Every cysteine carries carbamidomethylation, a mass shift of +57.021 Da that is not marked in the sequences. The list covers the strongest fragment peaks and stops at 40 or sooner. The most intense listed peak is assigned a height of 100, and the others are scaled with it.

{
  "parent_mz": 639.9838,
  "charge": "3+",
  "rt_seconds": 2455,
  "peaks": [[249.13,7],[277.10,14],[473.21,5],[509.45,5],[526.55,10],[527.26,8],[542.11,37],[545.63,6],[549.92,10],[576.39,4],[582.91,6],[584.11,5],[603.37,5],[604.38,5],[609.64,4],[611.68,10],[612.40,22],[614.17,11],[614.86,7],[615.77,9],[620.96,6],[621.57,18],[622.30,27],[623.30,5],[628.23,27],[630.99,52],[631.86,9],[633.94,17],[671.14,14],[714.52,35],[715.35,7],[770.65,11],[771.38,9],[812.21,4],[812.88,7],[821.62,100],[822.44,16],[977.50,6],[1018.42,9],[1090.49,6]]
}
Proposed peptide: FETLSLEAQLHLDCNK
Confidence: 90%
Modified residues: only the fixed ones
Formula: C83H132N22O28S
Precursor error: -0.3 ppm
Matched intensity: 45%
Bond coverage: 6 of 15
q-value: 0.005
Precursor neutral mass: 1916.930 Da
Ions assigned:
* 249.13 = a_2
* 277.10 = b_2
* 473.21 = b_4-H2O
* 542.11 = y_14-H2O+++
* 549.92 = y_9++
* 614.17 = y_10++
* 633.94 = prec-H2O+++
* 671.14 = y_11++
* 714.52 = y_12++
* 770.65 = y_13++
* 821.62 = y_14++

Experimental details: Conditions of this sample: run type: standard; material: synthetic tryptic peptide pool. Fragment spectra were generated by CID and measured on Orbitrap Fusion ETD. Expect fragment mass errors of up to 0.5 m/z. The peptides are synthetic standards.